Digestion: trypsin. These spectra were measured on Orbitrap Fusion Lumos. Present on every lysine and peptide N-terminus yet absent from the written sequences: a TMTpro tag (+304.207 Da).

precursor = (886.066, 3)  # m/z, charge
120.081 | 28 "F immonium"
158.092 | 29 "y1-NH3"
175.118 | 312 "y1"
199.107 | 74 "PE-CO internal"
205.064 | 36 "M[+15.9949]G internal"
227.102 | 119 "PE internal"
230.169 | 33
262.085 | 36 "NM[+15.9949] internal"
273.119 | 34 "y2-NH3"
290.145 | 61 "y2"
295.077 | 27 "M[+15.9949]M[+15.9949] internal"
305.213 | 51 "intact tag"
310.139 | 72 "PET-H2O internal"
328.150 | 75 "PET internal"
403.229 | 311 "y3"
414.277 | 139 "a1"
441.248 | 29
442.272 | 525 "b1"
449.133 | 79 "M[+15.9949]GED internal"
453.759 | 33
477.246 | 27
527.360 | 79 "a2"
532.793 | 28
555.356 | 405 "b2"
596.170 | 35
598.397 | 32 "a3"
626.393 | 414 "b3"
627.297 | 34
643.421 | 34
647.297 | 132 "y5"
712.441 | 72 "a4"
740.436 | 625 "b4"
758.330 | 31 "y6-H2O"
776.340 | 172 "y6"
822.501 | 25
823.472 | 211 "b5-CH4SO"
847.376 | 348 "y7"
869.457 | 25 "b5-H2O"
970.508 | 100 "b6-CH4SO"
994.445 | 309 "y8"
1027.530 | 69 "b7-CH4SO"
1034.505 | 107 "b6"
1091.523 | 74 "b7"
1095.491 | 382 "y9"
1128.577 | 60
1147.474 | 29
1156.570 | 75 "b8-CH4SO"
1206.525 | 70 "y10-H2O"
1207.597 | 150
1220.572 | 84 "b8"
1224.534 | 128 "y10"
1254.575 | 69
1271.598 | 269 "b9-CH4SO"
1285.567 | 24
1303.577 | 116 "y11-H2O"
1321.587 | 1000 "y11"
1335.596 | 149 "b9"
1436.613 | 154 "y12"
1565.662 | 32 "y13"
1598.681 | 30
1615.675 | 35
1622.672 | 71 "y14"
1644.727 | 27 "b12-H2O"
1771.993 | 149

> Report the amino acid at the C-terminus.
The residue is arginine (R).

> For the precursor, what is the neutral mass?
Using (m/z − 1.00728) × 3, the mass is 2655.176 Da.

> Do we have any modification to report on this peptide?
Yes. Mods: oxidation on M5 and oxidation on M6.

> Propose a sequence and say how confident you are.
HLANM[+15.9949]M[+15.9949]GEDPETFAEEDIDR 99%

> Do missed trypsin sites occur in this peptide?
Missed sites: 0.

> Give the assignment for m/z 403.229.
m/z 403.229, ion y3, the last 3 residues (IDR), charge 1+.

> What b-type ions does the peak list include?
b1, b2, b3, b4, b6, b7, b8 and b9.